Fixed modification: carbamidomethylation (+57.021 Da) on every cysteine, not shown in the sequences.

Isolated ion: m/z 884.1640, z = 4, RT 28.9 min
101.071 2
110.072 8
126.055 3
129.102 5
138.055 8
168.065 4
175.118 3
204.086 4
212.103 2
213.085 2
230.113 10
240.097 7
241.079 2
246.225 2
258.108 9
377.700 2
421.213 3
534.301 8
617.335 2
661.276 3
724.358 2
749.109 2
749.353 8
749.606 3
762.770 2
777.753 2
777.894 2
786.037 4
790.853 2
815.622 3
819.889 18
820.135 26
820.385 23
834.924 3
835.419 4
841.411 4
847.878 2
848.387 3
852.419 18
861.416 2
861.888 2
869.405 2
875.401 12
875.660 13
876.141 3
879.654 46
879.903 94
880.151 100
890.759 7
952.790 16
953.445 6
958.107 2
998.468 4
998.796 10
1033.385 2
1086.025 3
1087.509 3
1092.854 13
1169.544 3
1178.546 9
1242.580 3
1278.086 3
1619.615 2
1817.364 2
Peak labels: 175.118 -> y1, 617.335 -> y5, 377.700 -> y6²⁺, 841.411 -> y7, 421.213 -> y7²⁺, 534.301 -> y9²⁺, 1178.546 -> y21²⁺, 786.037 -> y21³⁺, 852.419 -> y23³⁺, 890.759 -> y24³⁺, 952.790 -> y26³⁺, 998.468 -> y27³⁺, 1092.854 -> y29³⁺, 819.889 -> y29⁴⁺, 258.108 -> b2, 1169.544 -> y21-H2O²⁺, 240.097 -> b2-H2O, 241.079 -> b2-NH3, 661.276 -> b5-NH3, 1033.385 -> b9-NH3, 101.071 -> a1, 230.113 -> a2, 879.654 -> prec-H2O⁴⁺, 879.903 -> prec-NH3⁴⁺, 110.072 -> imm H, 820.135 -> y29⁴⁺ isotope, 820.385 -> y29⁴⁺ 2nd isotope, 880.151 -> prec-NH3⁴⁺ isotope, 998.796 -> y27³⁺ isotope
Suggested sequence: QEPWHGEN[+0.9840]AKGESGQSTNREQDLLSHEQKGR
Match confidence: 0.40
Also possible: QEPWHGENAKGESGQSTN[+0.9840]REQDLLSHEQKGR, probability 0.20; QEPWHGENAKGESGQSTNREQ[+0.9840]DLLSHEQKGR, probability 0.15; QEPWHGENAKGESGQ[+0.9840]STNREQDLLSHEQKGR, probability 0.10
Same sequence; the site is what is uncertain.
From protein: Semenogelin-1 (SEMG1, P04279)
Measured neutral mass: 3532.627 Da

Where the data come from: The sample under study is from Homo sapiens. The sample: material: ejaculated spermatozoa. Protease: trypsin. The method of fragmentation was HCD.